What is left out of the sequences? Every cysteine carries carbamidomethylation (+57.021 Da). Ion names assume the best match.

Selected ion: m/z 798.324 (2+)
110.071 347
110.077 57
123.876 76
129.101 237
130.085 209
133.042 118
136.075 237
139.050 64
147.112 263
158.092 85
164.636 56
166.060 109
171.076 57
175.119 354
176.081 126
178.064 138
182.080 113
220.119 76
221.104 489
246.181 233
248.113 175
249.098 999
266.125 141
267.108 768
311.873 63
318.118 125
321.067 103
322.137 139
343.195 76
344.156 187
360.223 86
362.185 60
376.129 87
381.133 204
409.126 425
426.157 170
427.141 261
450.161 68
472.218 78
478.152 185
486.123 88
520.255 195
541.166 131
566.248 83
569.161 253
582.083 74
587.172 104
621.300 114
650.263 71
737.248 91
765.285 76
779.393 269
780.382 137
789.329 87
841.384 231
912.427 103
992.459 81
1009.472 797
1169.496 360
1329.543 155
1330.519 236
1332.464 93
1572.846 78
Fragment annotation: 147.112 [y(1)+ +K] | 246.181 [y(2)+ +V] | 360.223 [y(3)+ +N] | 520.255 [y(4)+ +C] | 621.300 [y(5)+ +T] | 841.384 [y(7)+ +GY] | 912.427 [y(8)+ +A] | 1009.472 [y(9)+ +P] | 1169.496 [y(10)+ +C] | 1329.543 [y(11)+ +C] | 267.108 [b(2)+ +Q(+0.98)H] | 427.141 [b(3)+ +C] | 587.172 [b(4)+ +C] | 129.101 [y(1)-H2O+] | 130.085 [y(1)-NH3+] | 343.195 [y(3)-NH3+] | 992.459 [y(9)-NH3+] | 249.098 [b(2)-H2O+] | 409.126 [b(3)-H2O+] | 569.161 [b(4)-H2O+] | 737.248 [b(6)-H2O+] | 1332.464 [b(11)-H2O+] | 789.329 [precursor-H2O++] | 321.067 [internal-CC] | 322.137 [internal-GYT] | 376.129 [internal-TCN] | 650.263 [internal-PAGYTC] | 110.071 [imm. H] | 133.042 [imm. C(cam)] | 136.075 [imm. Y]
Best hit: Q(+0.98)HCCPAGYTCNVK
Probability correct: 99%
Other possibilities: -
Modified residues: deamidation on Q1
Calculated monoisotopic mass: 1594.6327 Da
Backbone bonds with an ion: 10 of 12
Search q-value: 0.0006
Source protein: Progranulin (Grn, P28798)
Position in protein: 477-489
Taxon: Mus musculus
Precursor neutral mass: 1594.633 Da
Residues whose order the peaks leave open: Q1-H2, G7-Y8

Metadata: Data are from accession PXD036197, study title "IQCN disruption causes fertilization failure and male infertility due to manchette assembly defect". Sample: Mus musculus. The sample: strain: C57BL/6J; material: testis; time: 8 weeks of age; extract: calmodulin immunoprecipitation eluate. The peptides come from proteins digested with trypsin. MS/MS acquired on Q Exactive HF. These are deconvoluted peaks, so an ion of higher charge, the precursor included, can appear at its 1+ m/z.